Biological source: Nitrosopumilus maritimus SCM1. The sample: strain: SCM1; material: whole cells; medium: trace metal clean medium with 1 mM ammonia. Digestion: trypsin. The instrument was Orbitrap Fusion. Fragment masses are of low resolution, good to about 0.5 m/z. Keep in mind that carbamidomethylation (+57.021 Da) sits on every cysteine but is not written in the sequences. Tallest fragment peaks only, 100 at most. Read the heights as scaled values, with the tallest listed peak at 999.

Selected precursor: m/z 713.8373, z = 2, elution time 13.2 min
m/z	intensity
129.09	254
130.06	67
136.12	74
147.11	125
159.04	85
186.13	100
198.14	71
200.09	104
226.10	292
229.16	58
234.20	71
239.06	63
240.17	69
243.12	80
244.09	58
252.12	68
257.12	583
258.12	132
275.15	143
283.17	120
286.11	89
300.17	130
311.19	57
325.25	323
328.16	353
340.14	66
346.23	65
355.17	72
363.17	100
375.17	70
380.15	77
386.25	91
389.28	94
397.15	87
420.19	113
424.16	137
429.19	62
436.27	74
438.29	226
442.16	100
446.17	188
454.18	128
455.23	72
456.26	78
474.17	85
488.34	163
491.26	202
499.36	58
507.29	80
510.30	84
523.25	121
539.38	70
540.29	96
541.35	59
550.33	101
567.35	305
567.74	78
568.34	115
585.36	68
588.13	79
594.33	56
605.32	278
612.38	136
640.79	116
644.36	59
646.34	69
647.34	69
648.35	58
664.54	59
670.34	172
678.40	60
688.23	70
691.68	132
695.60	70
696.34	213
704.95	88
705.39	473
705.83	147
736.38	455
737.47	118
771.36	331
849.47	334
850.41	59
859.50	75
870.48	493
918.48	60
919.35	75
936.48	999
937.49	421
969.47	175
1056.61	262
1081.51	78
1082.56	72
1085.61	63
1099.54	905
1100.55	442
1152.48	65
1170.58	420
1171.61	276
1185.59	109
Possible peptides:
1. AGQAYSIMNSEQK, secure, 99%
Modifications: none
Formula: C59H95N17O22S
Intensity explained: 47%
From protein: Uncharacterized protein (Nmar_0896, A9A281)
Residues: 82-94
Precursor neutral mass: 1425.660 Da
Stretches of unproven order: N9-E11
Identified fragments: 129.09 (b2); 136.12 (imm. Y); 147.11 (y1); 229.16 (a3); 239.06 (b3-H2O); 240.17 (b3-NH3); 257.12 (b3); 275.15 (y2); 300.17 (a4); 311.19 (b4-NH3); 328.16 (b4); 386.25 (y3-H2O); 474.17 (b5-NH3 or y4-NH3); 491.26 (b5 or y4); 550.33 (y9++ or a6); 605.32 (y5); 678.40 (y12++); 704.95 (precursor-H2O++); 736.38 (y6); 737.47 (y6 isotope); 849.47 (y7); 850.41 (y7 isotope); 936.48 (y8); 937.49 (y8 isotope); 1081.51 (y9-H2O); 1099.54 (y9); 1100.55 (y9 isotope); 1152.48 (b11); 1170.58 (y10); 1171.61 (y10 isotope)